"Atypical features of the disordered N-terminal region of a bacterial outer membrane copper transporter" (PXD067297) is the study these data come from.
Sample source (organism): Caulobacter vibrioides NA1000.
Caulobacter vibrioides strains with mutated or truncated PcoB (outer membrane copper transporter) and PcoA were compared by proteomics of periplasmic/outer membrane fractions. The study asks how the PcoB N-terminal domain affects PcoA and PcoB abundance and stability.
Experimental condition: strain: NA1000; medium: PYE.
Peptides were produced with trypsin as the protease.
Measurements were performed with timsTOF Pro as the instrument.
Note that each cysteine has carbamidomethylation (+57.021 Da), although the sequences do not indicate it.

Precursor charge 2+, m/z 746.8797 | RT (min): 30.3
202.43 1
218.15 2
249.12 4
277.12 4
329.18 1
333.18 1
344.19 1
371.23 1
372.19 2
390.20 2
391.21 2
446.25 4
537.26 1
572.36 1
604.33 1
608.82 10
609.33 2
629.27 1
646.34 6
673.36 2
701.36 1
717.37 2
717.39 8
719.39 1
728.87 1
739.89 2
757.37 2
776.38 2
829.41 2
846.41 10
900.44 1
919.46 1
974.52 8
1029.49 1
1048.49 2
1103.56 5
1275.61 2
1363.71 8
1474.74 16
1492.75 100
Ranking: {"EFLEKEAAELDAK": "99%"}
PTMs: none | Precursor error: -0.6 ppm | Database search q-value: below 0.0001 | Protein: Transcription termination/antitermination protein NusA (nusA, A0A0H3C3M7) | Protein's organism: Caulobacter vibrioides | Order not shown by the fragments: A8-E9, A12-K13
Annotation: y2 = 218.15, a2 = 249.12, b2 = 277.12, int(KEA) = 329.18, y3 = 333.18, int(LEK) = 371.23, b3-18 = 372.19, b3 = 390.20, y4 = 446.25, y11^2+ = 608.82, y6 = 646.34, y12-18^2+ = 673.36, y7 = 717.37, b6 = 776.38, b7-18 = 829.41, y8 = 846.41, b8-18 = 900.44, y9 = 974.52, b9-18 = 1029.49, y10 = 1103.56, b11 = 1275.61, y12 = 1363.71, p = 1492.75